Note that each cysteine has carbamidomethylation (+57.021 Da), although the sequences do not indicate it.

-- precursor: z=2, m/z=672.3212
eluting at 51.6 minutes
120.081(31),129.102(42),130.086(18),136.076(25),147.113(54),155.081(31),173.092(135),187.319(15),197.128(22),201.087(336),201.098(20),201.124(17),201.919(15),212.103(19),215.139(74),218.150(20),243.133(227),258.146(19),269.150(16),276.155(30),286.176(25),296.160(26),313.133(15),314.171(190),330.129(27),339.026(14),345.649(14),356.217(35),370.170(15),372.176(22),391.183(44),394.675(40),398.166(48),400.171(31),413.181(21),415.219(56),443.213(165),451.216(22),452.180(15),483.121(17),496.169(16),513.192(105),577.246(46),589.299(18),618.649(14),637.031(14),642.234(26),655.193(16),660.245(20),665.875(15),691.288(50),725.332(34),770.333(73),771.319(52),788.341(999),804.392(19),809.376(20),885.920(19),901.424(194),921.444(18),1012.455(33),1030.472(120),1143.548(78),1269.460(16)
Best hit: AEIEIPNGEDEK [0.99]
Elemental formula: C56H90N14O24
Calculated mass: 1342.6252 Da
Intensity explained: 85%
Backbone bonds with an ion: 9 of 11
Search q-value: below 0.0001
Protein match: Golgi-specific brefeldin A-resistance guanine nucleotide exchange factor 1 (LOC113503891, A0A7E5WNB1)
Measured neutral mass: 1342.628 Da
Residues the ladder does not order: A1-E2, G8-E9
Ions assigned: 147.113 -> y1, 276.155 -> y2, 391.183 -> y3, 577.246 -> y5, 691.288 -> y6, 788.341 -> y7, 394.675 -> y7^2, 901.424 -> y8, 451.216 -> y8^2, 1030.472 -> y9, 1143.548 -> y10, 201.087 -> b2, 314.171 -> b3, 443.213 -> b4, 129.102 -> y1-H2O, 130.086 -> y1-NH3, 258.146 -> y2-H2O, 770.333 -> y7-H2O, 771.319 -> y7-NH3, 1012.455 -> y9-H2O, 296.160 -> b3-H2O, 173.092 -> a2, 286.176 -> a3, 415.219 -> a4, 212.103 -> int. PN, 215.139 -> int. EI-CO, 243.133 -> int. EI, 356.217 -> int. IEI, 372.176 -> int. EIE, 398.166 -> int. PNGE, 513.192 -> int. PNGED, 642.234 -> int. PNGEDE

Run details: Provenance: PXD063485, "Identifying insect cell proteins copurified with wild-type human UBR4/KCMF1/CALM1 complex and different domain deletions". Taxonomy: Trichoplusia ni. Sample details: strain: High Five cells; material: purified recombinant human UBR4/KCMF1/CALM1 complex with copurified insect proteins; extract: HisTrap affinity and size-exclusion purification. The digesting enzyme was trypsin. The measurements used Orbitrap Exploris 480 as the mass spectrometer and HCD for fragmentation.